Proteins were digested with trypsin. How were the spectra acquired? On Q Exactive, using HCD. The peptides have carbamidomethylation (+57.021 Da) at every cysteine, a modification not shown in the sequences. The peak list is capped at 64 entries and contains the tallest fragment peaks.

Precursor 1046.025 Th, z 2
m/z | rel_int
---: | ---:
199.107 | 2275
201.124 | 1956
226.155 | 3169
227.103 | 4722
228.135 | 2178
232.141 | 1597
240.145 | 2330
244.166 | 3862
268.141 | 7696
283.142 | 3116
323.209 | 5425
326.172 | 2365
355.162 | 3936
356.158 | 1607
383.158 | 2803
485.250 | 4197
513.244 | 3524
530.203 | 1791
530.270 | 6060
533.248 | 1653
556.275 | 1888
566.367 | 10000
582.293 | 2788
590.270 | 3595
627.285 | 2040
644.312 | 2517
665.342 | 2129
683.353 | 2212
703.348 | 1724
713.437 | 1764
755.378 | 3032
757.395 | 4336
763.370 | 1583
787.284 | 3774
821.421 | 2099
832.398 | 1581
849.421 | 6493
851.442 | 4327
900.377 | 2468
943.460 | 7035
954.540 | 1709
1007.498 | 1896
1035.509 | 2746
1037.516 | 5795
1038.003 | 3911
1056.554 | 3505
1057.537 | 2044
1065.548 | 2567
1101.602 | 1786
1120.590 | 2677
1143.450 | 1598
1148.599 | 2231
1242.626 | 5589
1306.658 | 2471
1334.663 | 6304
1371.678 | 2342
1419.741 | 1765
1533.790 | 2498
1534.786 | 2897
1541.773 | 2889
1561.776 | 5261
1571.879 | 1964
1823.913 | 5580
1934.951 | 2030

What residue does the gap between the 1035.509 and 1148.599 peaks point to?
Difference 113.090, in line with leucine or isoleucine (L/I) (residue mass 113.084).

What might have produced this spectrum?
- (-17.03)-QRPGQGLEWIGEINPSNGR: confident, 99%

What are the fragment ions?
232.141 = y2; 530.270 = y5; 644.312 = y6; 757.395 = y7; 943.460 = y9; 1056.554 = y10; 1242.626 = y11; 1371.678 = y12; 1541.773 = y14; 1823.913 = y17; 268.141 = b2; 849.421 = b8; 1035.509 = b9; 1148.599 = b10; 1334.663 = b12; 1561.776 = b14; 513.244 = y5-NH3; 627.285 = y6-NH3; 533.248 = b5-NH3; 590.270 = b6-NH3; 703.348 = b7-NH3; 832.398 = b8-NH3; 240.145 = a2; 1120.590 = a10; 1306.658 = a12; 1533.790 = a14; 1037.516 = precursor-NH3++; 228.135 = int. IN; 283.142 = int. PGQ; 356.158 = int. PSNG; 582.293 = int. PGQGLE; 1534.786 = a14 M+1